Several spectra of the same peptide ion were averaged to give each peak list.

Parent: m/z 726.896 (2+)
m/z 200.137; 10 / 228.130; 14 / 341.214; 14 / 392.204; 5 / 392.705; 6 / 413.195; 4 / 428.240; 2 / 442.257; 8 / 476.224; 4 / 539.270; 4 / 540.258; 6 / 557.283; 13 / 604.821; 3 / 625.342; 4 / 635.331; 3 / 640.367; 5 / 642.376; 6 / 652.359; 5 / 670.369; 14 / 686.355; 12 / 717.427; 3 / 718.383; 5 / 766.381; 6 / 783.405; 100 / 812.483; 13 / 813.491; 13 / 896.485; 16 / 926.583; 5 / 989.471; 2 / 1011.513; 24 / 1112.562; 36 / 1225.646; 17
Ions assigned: 200.14 is a2; 228.13 is b2; 341.21 is b3; 392.20 is y6(2+); 442.26 is b4; 476.22 is y3; 539.27 is b5-H2O; 540.26 is b5-NH3; 557.28 is b5; 604.82 is y10-NH3(2+); 642.38 is a6; 652.36 is b6-H2O; 670.37 is b6; 686.36 is y5; 718.38 is parent-NH3(2+); 766.38 is y6-NH3; 783.41 is y6; 896.49 is y7; 1011.51 is y8; 1112.56 is y9; 1225.65 is y10
Hits:
1. NILTDLPPLWDR | 0.99
Formula: C67H105N17O19 | Calculated monoisotopic mass: 1451.7773 Da | Explained intensity: 84% | Cleavages seen: 7 of 11

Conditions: The sample was sourced from Zea mays. Fragmentation mode: CID.